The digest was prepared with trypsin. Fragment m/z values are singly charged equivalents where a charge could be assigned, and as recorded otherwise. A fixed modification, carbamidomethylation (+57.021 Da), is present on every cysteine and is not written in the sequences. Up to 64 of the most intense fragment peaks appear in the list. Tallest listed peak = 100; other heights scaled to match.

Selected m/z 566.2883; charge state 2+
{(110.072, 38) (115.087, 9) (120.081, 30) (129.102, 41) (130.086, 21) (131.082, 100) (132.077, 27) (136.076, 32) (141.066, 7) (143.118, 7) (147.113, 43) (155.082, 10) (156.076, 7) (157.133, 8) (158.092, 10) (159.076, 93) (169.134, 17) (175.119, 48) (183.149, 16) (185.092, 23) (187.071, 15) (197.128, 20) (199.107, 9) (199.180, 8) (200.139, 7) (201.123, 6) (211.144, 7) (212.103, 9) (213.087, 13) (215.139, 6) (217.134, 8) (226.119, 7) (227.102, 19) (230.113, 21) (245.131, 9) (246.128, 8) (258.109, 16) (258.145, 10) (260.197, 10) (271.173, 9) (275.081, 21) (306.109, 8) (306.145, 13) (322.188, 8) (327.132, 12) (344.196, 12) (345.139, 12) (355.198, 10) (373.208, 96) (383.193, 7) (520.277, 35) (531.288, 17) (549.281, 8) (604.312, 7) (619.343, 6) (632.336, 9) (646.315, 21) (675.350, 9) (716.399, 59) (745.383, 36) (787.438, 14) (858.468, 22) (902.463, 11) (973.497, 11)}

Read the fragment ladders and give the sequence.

A neutral mass of 1130.562 Da follows from the precursor at m/z 566.2883 with charge 2+.

y fragments, read from the C-terminus, starting with one water and one proton (19.018):
y1 147.113: +128.095 = K
y3 373.208: +226.095 = maybe E + P; order not shown
y4 520.277: +147.069 = F
y5 619.343: +99.066 = V
y6 716.399: +97.056 = P
y7 787.438: +71.039 = A
y8 902.463: +115.025 = D
y9 973.497: +71.034 = A
Delta (MH+ - last y): 158.07 = maybe A + S, or G + T; order not shown

b ladder (N-terminus first), start = proton (1.007):
b2 159.076: +158.069 = maybe A + S, or G + T; order not shown
b3 230.113: +71.037 = A
b4 345.139: +115.026 = D

From these steps alone: [gap 158.069]ADAPVF[gap 226.095]K.

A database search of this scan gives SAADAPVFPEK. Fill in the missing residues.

Gap 158.069 -> SA (158.069)
Gap 226.095 -> PE (226.095)
Its calculated mass is 1130.561 Da, and the precursor gives 1130.562.

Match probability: 0.99
What each peak is: {"147.113": "y1", "373.208": "y3", "520.277": "y4", "619.343": "y5", "716.399": "y6", "787.438": "y7", "902.463": "y8", "973.497": "y9", "159.076": "b2", "230.113": "b3", "345.139": "b4", "129.102": "y1-H2O", "130.086": "y1-NH3", "258.145": "y2-H2O", "355.198": "y3-H2O", "141.066": "b2-H2O", "212.103": "b3-H2O", "327.132": "b4-H2O", "131.082": "a2", "169.134": "PV-CO internal", "187.071": "AD internal", "197.128": "PV internal", "199.107": "PE-CO internal", "217.134": "FP-CO internal", "227.102": "PE internal", "245.131": "FP internal", "258.109": "AAD internal", "344.196": "PVF internal", "383.193": "DAPV internal", "120.081": "Imm-F"}